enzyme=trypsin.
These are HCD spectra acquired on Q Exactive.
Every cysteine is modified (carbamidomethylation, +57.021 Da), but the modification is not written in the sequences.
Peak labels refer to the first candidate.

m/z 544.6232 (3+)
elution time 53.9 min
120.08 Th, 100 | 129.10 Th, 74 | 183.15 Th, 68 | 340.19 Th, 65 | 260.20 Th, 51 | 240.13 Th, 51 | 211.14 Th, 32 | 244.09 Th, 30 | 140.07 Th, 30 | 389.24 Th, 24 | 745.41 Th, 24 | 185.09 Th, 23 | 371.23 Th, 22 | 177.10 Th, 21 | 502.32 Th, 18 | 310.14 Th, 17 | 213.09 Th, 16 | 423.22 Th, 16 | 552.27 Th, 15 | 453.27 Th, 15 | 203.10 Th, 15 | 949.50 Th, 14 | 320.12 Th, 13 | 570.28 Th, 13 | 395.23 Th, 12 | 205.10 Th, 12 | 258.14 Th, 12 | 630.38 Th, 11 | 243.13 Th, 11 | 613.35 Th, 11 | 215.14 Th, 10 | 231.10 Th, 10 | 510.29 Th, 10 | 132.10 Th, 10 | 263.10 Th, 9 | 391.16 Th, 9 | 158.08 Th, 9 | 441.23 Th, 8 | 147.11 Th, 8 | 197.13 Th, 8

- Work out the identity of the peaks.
  132.10 → y1 +I
260.20 → y2 +K
389.24 → y3 +E
502.32 → y4 +I
630.38 → y5 +Q
745.41 → y6 +D
949.50 → y8 +GF
231.10 → b2 +ET
441.23 → b4 +PI
570.28 → b5 +E
371.23 → y3-H2O
613.35 → y5-NH3
213.09 → b2-H2O
310.14 → b3-H2O
423.22 → b4-H2O
552.27 → b5-H2O
203.10 → a2
177.10 → int GF-CO
183.15 → int PI-CO
205.10 → int GF
211.14 → int PI
215.14 → int IE-CO
240.13 → int EK-H2O
243.13 → int IE
244.09 → int DQ
258.14 → int EK
263.10 → int FD
320.12 → int GFD
340.19 → int PIE
391.16 → int FDQ
453.27 → int PIEL
510.29 → int PIELG
120.08 → imm(F)

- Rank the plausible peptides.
  1) ETPIELGFDQIEKI | 99%